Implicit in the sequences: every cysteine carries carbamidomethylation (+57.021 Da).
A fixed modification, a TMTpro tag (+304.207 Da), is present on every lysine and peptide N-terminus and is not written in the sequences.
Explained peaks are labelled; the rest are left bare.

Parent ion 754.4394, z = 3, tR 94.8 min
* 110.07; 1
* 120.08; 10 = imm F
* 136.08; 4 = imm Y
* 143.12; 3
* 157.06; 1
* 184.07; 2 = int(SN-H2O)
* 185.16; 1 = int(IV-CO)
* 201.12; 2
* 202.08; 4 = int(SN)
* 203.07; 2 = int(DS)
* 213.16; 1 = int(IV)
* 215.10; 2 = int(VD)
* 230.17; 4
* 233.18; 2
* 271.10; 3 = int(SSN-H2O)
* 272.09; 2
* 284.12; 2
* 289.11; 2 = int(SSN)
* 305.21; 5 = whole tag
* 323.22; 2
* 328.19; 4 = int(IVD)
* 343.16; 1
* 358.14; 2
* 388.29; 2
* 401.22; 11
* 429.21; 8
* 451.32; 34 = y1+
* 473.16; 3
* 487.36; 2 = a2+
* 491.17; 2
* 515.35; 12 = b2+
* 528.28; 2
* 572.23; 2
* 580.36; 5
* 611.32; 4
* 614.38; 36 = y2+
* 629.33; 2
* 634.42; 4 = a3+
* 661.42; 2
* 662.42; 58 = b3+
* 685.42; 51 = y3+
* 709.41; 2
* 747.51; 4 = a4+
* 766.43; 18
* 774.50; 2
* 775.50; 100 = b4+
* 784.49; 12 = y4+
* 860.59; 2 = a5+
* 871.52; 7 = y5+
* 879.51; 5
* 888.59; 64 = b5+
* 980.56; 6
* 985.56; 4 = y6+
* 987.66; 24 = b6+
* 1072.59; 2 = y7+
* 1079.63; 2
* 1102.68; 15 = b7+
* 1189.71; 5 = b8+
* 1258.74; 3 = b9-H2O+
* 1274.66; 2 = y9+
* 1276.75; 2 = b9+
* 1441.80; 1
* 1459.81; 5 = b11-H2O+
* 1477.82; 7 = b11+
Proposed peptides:
  PLFIIVDSSNSVAYK (0.99)
Modifications: only the fixed ones | Elemental formula: C93[13C]14H171N19[15N]4O29 | Mass error: -0.0 ppm | Matched intensity: 83% | Organism: Rattus norvegicus | Order not shown by the fragments: P1-L2

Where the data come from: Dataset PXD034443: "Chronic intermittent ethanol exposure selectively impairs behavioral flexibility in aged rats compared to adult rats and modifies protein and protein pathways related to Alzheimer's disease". This sample is of Rattus norvegicus origin. Conditions of this sample: material: hippocampus; time: young adult (8 weeks old at start); tmt mix: ethanol gavage and water gavage rats; fraction: 22. Digest: trypsin. Acquisition was done on Q Exactive HF.